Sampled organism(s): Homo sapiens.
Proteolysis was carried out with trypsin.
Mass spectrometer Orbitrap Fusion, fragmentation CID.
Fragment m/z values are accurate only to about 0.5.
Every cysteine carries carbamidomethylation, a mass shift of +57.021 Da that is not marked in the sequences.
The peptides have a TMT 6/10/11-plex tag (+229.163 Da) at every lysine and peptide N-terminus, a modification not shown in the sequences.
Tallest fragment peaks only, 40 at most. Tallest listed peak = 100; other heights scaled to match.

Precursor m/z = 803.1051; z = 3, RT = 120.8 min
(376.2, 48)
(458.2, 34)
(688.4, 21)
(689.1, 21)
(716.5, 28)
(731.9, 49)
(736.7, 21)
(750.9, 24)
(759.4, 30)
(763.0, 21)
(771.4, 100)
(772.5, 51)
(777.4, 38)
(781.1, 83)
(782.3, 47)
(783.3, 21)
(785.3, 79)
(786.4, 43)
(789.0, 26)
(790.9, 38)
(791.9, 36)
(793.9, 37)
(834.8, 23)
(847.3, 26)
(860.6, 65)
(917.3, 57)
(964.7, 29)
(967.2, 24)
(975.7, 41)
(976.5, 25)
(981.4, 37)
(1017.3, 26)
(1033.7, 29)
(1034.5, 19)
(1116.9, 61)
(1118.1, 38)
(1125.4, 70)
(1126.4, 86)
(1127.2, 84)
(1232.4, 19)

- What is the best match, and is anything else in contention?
  IDEMEEKEQELQAK - very high, 99%

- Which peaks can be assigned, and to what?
  y1 (376.2), y4 (688.4), y8++ (716.5), y9++ (781.1), y12++ (975.7), y13+++ (689.1), b2 (458.2), b5 (847.3), b6 (976.5), b8++ (731.9), b10++ (860.6), b11++ (917.3), b12++ (981.4)

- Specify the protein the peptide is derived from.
  Sarcolemmal membrane-associated protein (SLMAP, Q14BN4), residues 346 to 359.

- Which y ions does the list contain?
  y1, y4, y8, y9, y12 and y13.

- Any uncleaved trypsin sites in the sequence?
  Cleavage was missed after K7, for a total of 1.

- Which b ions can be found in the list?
  b2, b5, b6, b8, b10, b11 and b12.